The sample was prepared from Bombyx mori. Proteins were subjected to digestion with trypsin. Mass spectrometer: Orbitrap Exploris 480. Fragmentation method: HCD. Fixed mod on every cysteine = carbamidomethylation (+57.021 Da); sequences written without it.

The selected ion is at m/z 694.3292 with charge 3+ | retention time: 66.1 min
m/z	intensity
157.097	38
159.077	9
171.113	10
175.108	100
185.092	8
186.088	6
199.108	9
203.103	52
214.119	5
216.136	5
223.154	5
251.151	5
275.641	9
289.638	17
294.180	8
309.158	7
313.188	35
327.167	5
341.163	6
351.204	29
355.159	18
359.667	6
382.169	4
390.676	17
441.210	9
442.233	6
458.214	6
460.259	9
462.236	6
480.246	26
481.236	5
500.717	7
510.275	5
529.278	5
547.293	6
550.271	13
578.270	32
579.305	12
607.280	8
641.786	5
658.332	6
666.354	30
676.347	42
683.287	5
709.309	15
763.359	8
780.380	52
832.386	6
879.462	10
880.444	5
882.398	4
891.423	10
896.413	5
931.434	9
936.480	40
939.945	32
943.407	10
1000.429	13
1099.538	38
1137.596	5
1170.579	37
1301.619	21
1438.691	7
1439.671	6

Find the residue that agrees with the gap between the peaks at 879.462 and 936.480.
For a gap of 57.018, the match is glycine (G), with residue mass 57.021.

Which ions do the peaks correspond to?
294.18 y(2) +FK, 351.20 y(3) +G, 480.25 y(4) +E, 579.31 y(5) +V, 666.35 y(6) +S, 780.38 y(7) +N, 879.46 y(8) +V, 936.48 y(9) +G, 1099.54 y(10) +Y, 550.27 y(10)++, 1170.58 y(11) +A, 1438.69 y(13) +HM, 891.42 y(16)++ +TQN, 939.95 y(17)++ +P, 203.10 b(2) +TT, 1301.62 b(12), 462.24 y(4)-H2O, 763.36 y(7)-NH3, 832.39 y(15)-NH3++, 882.40 y(16)-H2O++, 931.43 y(17)-NH3++, 185.09 b(2)-H2O, 382.17 b(7)-NH3++, 175.11 a(2), 157.10 internal GV, 171.11 internal TP-CO, 199.11 internal TP, 214.12 internal VN, 309.16 internal PTQ-H2O, 327.17 internal PTQ, 441.21 internal PTQN, 578.27 internal PTQNH, 709.31 internal PTQNHM

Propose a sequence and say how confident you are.
TTPTQNHMAYGVNSVEGFK 0.99

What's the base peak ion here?
The peak at m/z 175.108 is a(2): the first 2 residues (TT), charge 1+, minus CO.

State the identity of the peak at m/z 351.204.
Peak m/z 351.204 -> y(3): the last 3 residues (GFK), charge 1+.